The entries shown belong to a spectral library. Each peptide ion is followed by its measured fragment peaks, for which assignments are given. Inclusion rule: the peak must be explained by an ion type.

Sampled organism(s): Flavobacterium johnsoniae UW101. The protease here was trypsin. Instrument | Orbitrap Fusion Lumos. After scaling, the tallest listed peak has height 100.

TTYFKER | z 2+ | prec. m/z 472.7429
843.430:13 <y6+> | 826.412:1 <y6-NH3+> |
742.384:100 <y5+> | 725.358:7 <y5-NH3+> |
724.376:1 <y5-H2O+> | 579.322:84 <y4+> |
562.295:5 <y4-NH3+> | 561.312:1 <y4-H2O+> |
463.739:2 <p-H2O++> | 432.254:36 <y3+> |
422.220:13 <y6++> | 415.228:3 <y3-NH3+> |
413.215:4 <y6-H2O++> | 371.696:28 <y5++> |
366.166:1 <b3+> | 363.183:1 <y5-NH3++> |
348.154:8 <b3-H2O+> | 311.138:2 <internal-YF> |
304.160:10 <y2+> | 290.165:5 <y4++> |
287.135:1 <y2-NH3+> | 283.143:10 <internal-YF-CO> |
276.169:4 <internal-FK> | 265.117:5 <internal-TY> |
237.122:15 <internal-TY-CO> | 203.102:20 <b2+> |
185.091:9 <b2-H2O+> | 175.118:21 <y1+> |
175.107:34 <a2+> | 136.075:42 <imm. Y> |
120.080:4 <imm. F> | 112.086:1 <imm. R-NH3>
Match probability: 99%